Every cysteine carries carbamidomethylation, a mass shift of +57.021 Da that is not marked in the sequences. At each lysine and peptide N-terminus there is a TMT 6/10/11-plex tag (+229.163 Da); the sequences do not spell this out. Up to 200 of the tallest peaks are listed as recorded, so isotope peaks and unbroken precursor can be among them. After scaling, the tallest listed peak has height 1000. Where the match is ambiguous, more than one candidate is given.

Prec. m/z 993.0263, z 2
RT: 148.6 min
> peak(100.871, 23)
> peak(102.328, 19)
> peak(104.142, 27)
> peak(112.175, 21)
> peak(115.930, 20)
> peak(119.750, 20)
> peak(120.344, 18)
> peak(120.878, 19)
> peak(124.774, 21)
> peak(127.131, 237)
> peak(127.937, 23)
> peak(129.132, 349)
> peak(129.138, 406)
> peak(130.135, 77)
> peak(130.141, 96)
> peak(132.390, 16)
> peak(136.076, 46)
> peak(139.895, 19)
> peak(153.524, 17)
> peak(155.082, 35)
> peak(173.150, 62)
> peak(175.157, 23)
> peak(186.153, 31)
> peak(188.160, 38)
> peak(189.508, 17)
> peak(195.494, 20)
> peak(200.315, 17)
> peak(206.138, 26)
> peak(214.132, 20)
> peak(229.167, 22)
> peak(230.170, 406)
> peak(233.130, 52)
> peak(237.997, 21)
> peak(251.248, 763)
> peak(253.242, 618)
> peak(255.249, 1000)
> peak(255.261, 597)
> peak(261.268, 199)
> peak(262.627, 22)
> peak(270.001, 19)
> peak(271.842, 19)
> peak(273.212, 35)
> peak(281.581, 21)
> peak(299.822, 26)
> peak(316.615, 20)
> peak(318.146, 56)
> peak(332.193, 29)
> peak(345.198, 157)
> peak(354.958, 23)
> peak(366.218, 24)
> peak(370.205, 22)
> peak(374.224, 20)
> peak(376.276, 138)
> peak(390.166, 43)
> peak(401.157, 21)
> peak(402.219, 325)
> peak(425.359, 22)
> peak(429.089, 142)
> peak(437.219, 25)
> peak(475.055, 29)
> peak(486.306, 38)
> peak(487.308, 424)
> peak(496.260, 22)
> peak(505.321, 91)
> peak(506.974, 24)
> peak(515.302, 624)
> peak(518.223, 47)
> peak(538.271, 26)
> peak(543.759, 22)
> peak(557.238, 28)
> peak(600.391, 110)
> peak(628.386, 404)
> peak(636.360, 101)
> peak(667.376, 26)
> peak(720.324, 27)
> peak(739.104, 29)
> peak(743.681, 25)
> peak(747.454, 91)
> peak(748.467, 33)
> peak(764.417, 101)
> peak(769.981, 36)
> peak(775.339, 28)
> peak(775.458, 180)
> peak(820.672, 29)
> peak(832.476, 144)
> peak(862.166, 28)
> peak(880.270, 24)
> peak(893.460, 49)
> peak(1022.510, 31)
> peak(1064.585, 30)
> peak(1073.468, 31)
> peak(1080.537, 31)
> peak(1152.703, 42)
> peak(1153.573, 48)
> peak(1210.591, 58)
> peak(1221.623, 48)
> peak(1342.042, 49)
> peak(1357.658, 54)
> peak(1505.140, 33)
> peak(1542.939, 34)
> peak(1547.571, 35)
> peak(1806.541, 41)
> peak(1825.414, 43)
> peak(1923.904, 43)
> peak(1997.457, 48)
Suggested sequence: DGLLFGPYEQMEK
Chance of being right: 99%
Chemical formula: C85[13C]8H143N17[15N]2O26S | Calculated monoisotopic mass: 1984.0381 Da | Precursor mass error: -0.0 ppm | Share of listed intensity explained: 48% | Backbone bonds with an ion: 11 of 12 | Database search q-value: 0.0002 | Precursor neutral mass: 1984.038 Da
Fragment ions: 376.28 [y1], 505.32 [y2], 636.36 [y3], 764.42 [y4], 893.46 [y5], 1153.57 [y7], 1210.59 [y8], 1357.66 [y9], 345.20 [b1], 402.22 [b2], 515.30 [b3], 628.39 [b4], 775.46 [b5], 832.48 [b6], 1221.62 [b9], 374.22 [a2], 487.31 [a3], 600.39 [a4], 318.15 [int(GPY)], 390.17 [int(PYE)], 518.22 [int(PYEQ)], 136.08 [Y immonium], 230.17 [whole tag], 127.13 [reporter ion], 129.13 [reporter ion], 129.14 [reporter ion], 130.14 [reporter ion], 130.14 [reporter ion]

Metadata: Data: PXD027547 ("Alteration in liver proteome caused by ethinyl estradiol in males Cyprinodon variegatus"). Sample: Cyprinodon variegatus. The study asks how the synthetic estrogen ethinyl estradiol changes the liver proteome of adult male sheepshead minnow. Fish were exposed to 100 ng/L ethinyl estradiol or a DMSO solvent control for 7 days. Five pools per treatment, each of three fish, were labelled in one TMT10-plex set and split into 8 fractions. Sample details: run type: fraction series; material: liver; sex: male; TMT mix: 5 ethinyl estradiol 100 ng/L pools and 5 solvent control (DMSO) pools; time: 7 days exposure. The digest was prepared with trypsin. MS used: LTQ Orbitrap Elite.